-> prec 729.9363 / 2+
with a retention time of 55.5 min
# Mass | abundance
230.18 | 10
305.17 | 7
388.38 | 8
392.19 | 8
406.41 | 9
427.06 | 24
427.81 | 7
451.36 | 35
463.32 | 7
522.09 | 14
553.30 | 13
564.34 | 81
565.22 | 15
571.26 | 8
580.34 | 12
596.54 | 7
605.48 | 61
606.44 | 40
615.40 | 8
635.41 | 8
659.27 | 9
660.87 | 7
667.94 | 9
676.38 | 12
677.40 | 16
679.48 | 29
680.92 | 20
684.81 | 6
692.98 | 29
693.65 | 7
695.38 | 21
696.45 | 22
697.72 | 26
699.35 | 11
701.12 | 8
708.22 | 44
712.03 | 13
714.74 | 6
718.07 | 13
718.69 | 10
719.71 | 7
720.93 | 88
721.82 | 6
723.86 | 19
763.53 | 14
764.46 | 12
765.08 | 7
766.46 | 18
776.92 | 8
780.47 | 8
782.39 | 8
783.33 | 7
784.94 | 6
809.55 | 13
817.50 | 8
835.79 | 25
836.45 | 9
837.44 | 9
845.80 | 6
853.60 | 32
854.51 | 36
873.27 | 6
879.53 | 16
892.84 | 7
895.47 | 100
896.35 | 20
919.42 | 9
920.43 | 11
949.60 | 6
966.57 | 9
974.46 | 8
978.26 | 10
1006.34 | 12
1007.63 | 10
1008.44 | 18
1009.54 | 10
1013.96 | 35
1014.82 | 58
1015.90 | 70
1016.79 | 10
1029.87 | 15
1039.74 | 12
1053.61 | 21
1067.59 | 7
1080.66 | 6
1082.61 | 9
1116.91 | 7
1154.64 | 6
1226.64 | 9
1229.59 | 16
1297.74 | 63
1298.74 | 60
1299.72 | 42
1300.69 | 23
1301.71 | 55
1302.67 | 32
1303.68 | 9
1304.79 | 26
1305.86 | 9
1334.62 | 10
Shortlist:
* (tmtpro)-TSSISDLK(tmtpro) [99%]
Modifications: a TMTpro tag on the N-terminus and a TMTpro tag on K8
Monoisotopic mass: 1457.8587 Da
Error: -0.4 ppm
Share of listed intensity explained: 26%
Protein: ALK tyrosine kinase receptor (ALK, Q9UM73)
Position in protein: 1102-1109
Protein's organism: Homo sapiens
Observed mass: 1457.858 Da
Ions assigned: 451.36 y1 | 564.34 y2 | 679.48 y3 | 766.46 y4 | 879.53 y5 | 966.57 y6 | 1053.61 y7 | 406.41 b1 | 580.34 b3 | 780.47 b5 | 895.47 b6 | 1008.44 b7 | 949.60 y6-NH3 | 720.93 p-H2O 2+ | 565.22 y2 iso1 | 896.35 b6 iso1 | 1009.54 b7 iso1

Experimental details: Derived from Homo sapiens. Recorded for this sample: strain: neuroblastoma cell line expressing inducible ALK-BirA*; material: cells; extract: streptavidin pull-down of biotinylated proteins. The enzyme used for digestion was trypsin. How were the spectra acquired? On Orbitrap Fusion Lumos, using CID. Expect fragment mass errors of up to 0.5 m/z.